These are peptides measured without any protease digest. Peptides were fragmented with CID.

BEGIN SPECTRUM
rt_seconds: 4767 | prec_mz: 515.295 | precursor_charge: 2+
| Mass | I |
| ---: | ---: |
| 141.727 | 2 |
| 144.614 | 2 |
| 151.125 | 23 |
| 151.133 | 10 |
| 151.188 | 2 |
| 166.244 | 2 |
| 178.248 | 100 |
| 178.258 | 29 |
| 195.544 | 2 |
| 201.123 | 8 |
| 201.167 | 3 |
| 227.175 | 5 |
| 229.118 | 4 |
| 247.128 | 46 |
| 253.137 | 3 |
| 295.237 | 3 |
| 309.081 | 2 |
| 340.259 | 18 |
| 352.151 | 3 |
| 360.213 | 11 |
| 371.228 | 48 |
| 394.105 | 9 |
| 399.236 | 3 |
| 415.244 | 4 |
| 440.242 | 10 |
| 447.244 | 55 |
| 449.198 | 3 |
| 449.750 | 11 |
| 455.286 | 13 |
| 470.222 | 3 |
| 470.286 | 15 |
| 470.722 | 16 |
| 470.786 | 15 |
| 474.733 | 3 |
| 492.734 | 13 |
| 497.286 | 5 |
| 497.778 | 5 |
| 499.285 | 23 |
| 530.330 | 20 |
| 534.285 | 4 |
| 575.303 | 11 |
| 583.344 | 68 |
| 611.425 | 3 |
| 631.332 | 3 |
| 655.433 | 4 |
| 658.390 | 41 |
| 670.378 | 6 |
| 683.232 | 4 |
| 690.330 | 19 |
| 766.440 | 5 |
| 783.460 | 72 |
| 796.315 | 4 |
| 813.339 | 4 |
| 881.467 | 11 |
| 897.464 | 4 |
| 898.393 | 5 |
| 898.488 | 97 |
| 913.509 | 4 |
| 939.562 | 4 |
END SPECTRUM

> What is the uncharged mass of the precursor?
The calculation (m/z − 1.00728) × 2 returns 1028.575 Da.

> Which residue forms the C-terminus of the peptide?
Leucine or isoleucine [L/I].

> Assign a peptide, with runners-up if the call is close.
{"ILLDQSLDL": "almost certain"}

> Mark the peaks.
[(201.123, "internal SL"), (227.175, "b2"), (229.118, "y2-H2O"), (247.128, "y2"), (340.259, "b3"), (360.213, "y3"), (447.244, "y4"), (455.286, "b4"), (575.303, "y5"), (583.344, "b5"), (670.378, "b6"), (690.330, "y6"), (766.440, "b7-NH3"), (783.460, "b7"), (881.467, "b8-NH3"), (898.488, "b8")]

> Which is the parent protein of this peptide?
Nucleoporin NUP188 (NUP188, Q5SRE5), residues 1575 to 1583.

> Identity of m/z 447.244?
The peak at m/z 447.244 comes from y4, that is, the last 4 residues (SLDL), charge 1+.

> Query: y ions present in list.
y2, y3, y4, y5 and y6.

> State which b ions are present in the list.
b2, b3, b4, b5, b6, b7 and b8.